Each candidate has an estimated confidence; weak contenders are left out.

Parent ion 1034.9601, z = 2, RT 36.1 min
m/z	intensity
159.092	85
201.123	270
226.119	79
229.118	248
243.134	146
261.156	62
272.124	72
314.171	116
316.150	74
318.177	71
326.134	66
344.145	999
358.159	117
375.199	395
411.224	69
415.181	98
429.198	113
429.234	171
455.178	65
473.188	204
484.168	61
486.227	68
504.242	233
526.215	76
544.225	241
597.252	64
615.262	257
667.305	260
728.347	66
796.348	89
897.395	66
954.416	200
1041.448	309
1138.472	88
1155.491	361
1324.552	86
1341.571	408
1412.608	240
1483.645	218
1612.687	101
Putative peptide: IDDIEAAWNSGTEYEGGNK
Estimated confidence: 99%
Modifications: none | Elemental formula: C88H129N23O35 | Monoisotopic mass: 2067.9021 Da | Share of listed intensity explained: 83% | Bonds covered: 16 of 18 | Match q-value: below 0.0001 | From protein: Glutamine synthetase (glnA, B6EGQ9) | Protein positions: 152-170 | Protein's organism: Aliivibrio salmonicida | Precursor neutral mass: 2067.906 Da | Residues the ladder does not order: I1-D2, N18-K19
Peak labels:
b3: 344.15
y12: 1341.57
y4: 375.20
y11: 1155.49
y10: 1041.45
a2: 201.12
y6: 667.31
b2: 229.12
y13: 1412.61
y5: 504.24
y14: 1483.65
int DDIE: 473.19
y9: 954.42
int IE: 243.13
int DIE: 358.16
int IEA: 314.17
int DIEA: 429.20
y15: 1612.69
y7: 796.35
y11-NH3: 1138.47
y12-NH3: 1324.55
immonium W: 159.09
a3: 316.15
int EAA: 272.12
y3: 318.18
y5-H2O: 486.23
b7: 728.35
y8: 897.40
b3-H2O: 326.13
y2: 261.16

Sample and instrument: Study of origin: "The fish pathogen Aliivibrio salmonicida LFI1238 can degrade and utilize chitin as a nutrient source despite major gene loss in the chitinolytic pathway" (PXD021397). The analysed material came from Aliivibrio salmonicida LFI1238. Cultures in minimal medium with 1% beta-chitin harvested at mid-exponential phase; supernatant, pellet and chitin-bound fractions; BugBuster lysis, TCA precipitation, short SDS-gel cleanup, in-gel trypsin digestion, C18 ZipTip; label-free LC-MS/MS on Q Exactive. Experimental condition: strain: LFI1238; medium: minimal medium with 1% beta-chitin as sole carbon source; time: mid-exponential phase. The proteins were cleaved with trypsin. Which instrument and fragmentation? Q Exactive and HCD.